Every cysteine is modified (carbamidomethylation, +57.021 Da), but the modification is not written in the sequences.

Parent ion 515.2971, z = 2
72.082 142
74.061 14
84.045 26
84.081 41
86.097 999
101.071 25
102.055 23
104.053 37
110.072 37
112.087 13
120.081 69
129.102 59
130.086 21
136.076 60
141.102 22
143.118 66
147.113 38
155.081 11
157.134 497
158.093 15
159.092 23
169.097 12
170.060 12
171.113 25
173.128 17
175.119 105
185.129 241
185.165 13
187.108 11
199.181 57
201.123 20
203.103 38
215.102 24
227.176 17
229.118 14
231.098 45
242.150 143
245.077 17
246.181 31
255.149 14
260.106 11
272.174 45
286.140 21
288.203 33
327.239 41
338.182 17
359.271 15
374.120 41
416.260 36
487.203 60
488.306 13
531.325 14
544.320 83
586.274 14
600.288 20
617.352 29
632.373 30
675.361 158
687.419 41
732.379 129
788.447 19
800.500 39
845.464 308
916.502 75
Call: LAGLMQQLR (0.99)
Modifications: none; Chemical formula: C44H80N14O12S; Calculated mass: 1028.5801 Da; Mass error: -0.4 ppm; Explained intensity: 67%; Bonds covered: 8 of 8; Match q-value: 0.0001; Taxon: Myxococcus xanthus; Neutral mass: 1028.580 Da
Matched peaks:
m/z 175.119: y1
m/z 288.203: y2
m/z 416.260: y3
m/z 544.320: y4
m/z 675.361: y5
m/z 338.182: y5^2
m/z 788.447: y6
m/z 845.464: y7
m/z 916.502: y8
m/z 185.129: b2
m/z 242.150: b3
m/z 158.093: y1-17
m/z 157.134: a2
m/z 143.118: GL-28 internal
m/z 171.113: GL internal
m/z 260.106: MQ internal
m/z 84.045: immonium Q-17
m/z 86.097: immonium L/I
m/z 101.071: immonium Q
m/z 104.053: immonium M
m/z 112.087: immonium R-17

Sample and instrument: Species of origin: Myxococcus xanthus DK 1622. Conditions of this sample: strain: DK1622 derivative. Protease: trypsin. The data come from Q Exactive.